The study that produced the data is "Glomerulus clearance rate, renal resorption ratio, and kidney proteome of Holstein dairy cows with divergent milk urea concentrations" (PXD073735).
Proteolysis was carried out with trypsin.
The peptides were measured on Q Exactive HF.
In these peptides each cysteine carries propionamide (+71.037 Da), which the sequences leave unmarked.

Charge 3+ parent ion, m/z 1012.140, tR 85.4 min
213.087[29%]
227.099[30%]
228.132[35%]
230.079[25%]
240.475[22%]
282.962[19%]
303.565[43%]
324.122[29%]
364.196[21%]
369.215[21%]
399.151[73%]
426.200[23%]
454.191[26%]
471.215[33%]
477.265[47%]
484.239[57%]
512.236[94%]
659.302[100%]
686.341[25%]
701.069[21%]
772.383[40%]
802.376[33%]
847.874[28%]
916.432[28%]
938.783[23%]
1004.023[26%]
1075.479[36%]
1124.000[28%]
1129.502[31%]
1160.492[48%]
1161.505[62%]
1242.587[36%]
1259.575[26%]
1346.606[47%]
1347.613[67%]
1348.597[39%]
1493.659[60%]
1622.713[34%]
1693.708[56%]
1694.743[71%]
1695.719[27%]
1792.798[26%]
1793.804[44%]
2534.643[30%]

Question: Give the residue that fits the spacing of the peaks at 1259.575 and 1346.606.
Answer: The separation is 87.031, consistent with serine (S) at residue mass 87.032.

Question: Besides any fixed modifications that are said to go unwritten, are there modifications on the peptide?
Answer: None.

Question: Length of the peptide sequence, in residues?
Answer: A total of 28 residues.

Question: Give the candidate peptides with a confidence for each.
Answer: {"DPEGLFLQDNIVAEFSVDENGHMSATAK": 0.99}

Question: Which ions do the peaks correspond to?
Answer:
  213.087 b(2)
  228.132 internal-NI
  324.122 b(3)-H2O
  399.151 b(4)
  471.215 internal-LQDN
  477.265 y(5)
  484.239 a(5)
  512.236 b(5)
  659.302 b(6)
  772.383 b(7)
  802.376 y(8)
  916.432 y(9)
  1129.502 b(10)
  1160.492 y(11)
  1161.505 y(11) isotope
  1242.587 b(11)
  1259.575 y(12)
  1346.606 y(13)
  1347.613 y(13) isotope
  1493.659 y(14)
  1622.713 y(15)
  1792.798 y(17)
  1793.804 y(17) isotope

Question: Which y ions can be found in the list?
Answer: y5, y8, y9, y11, y12, y13, y14, y15 and y17.

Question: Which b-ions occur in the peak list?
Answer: b2, b4, b5, b6, b7, b10 and b11.

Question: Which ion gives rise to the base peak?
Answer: Identity of m/z 659.302: b(6) - the first 6 residues (DPEGLF), charge 1+.